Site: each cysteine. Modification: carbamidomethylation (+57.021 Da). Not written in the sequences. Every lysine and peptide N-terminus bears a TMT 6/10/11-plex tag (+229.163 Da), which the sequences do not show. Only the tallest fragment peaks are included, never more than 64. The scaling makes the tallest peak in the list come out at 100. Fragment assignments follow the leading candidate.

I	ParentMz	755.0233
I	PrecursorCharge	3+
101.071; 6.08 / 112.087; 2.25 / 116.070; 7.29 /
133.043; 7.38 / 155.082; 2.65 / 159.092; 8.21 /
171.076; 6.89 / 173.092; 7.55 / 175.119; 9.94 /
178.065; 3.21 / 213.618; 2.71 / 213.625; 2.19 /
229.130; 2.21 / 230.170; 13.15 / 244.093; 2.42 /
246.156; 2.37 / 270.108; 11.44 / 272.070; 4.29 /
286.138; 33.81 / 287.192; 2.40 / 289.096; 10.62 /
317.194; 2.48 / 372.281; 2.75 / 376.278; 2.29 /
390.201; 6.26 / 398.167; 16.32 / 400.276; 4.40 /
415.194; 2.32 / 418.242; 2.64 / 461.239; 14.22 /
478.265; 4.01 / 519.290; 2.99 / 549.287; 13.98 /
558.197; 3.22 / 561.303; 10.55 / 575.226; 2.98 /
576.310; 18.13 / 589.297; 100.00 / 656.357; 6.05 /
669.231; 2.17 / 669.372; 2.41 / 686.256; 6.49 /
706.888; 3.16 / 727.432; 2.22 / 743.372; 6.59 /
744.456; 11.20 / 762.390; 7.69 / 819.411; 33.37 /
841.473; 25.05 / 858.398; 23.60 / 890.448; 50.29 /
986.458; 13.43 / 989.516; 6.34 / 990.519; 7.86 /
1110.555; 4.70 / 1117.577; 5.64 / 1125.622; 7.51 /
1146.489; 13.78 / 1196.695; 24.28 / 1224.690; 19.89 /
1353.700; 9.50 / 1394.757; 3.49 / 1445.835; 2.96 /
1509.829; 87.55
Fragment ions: y1 (175.119); y2 (246.156); y3 (317.194); y4 (418.242); y5 (519.290); y6 (576.310); y7 (762.390); y8 (819.411); y9 (890.448); y10 (989.516); y11 (1117.577); b1 (390.201); b2 (461.239); b3 (589.297); b5 (743.372); b6 (858.398); b7 (986.458); b8 (1146.489); y2-NH3 (229.130); a3 (561.303); int. PG (155.082); int. TA (173.092); int. DQ (244.093); int. PGD (270.108); int. QC (289.096); int. QPGD (398.167); int. PGDQC (558.197); int. PGDQCQ (686.256); Q immonium (101.071); R-NH3 immonium (112.087); C(cam) immonium (133.043); W immonium (159.092); cleaved tag (230.170); y10 isotope (990.519)
First choice: CAQPGDQCQVAGWGTTAAR (99%)
PTMs: only the fixed ones | Formula: C90[13C]4H148N29[15N]O31S2 | Precursor error: +0.4 ppm | Bond coverage: 17 of 18 | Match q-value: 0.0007 | Organism: Homo sapiens | Order taken from the database: P4-G5

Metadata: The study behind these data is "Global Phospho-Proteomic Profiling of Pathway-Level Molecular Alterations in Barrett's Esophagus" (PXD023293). The biological source of the sample is Homo sapiens. Recorded for this sample: material: esophageal biopsy; multiplexed: Barrett's esophagus, paired adjacent normal and non-Barrett's control biopsies. The proteins underwent trypsin digestion. Instrument = Q Exactive HF-X. Processing: isotope clusters collapsed and converted to charge 1; other peaks left as measured.